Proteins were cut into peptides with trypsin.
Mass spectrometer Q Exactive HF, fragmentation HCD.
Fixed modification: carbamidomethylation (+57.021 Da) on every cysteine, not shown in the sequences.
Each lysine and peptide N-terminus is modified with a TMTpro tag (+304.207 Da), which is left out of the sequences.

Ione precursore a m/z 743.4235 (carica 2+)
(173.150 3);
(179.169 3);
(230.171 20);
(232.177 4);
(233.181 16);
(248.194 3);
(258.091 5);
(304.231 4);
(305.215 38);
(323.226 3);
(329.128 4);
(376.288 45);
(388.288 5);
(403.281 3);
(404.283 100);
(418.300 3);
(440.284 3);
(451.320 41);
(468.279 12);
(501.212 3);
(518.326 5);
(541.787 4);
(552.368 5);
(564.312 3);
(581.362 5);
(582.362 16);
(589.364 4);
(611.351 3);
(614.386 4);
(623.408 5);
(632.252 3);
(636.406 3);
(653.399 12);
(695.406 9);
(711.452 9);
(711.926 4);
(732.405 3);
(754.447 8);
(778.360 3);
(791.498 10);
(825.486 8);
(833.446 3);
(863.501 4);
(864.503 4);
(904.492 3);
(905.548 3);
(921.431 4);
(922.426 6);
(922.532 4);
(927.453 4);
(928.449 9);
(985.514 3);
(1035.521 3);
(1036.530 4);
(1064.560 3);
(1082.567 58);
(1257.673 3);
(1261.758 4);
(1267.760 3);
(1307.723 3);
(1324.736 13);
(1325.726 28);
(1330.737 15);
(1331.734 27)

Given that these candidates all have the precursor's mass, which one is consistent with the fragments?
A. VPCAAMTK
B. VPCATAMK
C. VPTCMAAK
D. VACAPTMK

Pick B, VPCATAMK. b and y ions with a match: 10 for A, 13 for B, 6 for C and 7 for D.

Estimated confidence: confident, 99%
Fragment ions: 451.32 (y1); 582.36 (y2); 653.40 (y3); 754.45 (y4); 825.49 (y5); 985.51 (y6); 1082.57 (y7); 541.79 (y7++); 404.28 (b1); 732.41 (b4); 833.45 (b5); 904.49 (b6); 1035.52 (b7); 1064.56 (y7-H2O); 376.29 (a1); 258.09 (internal PC); 329.13 (internal PCA); 501.21 (internal PCATA); 632.25 (internal PCATAM); 305.22 (intact tag)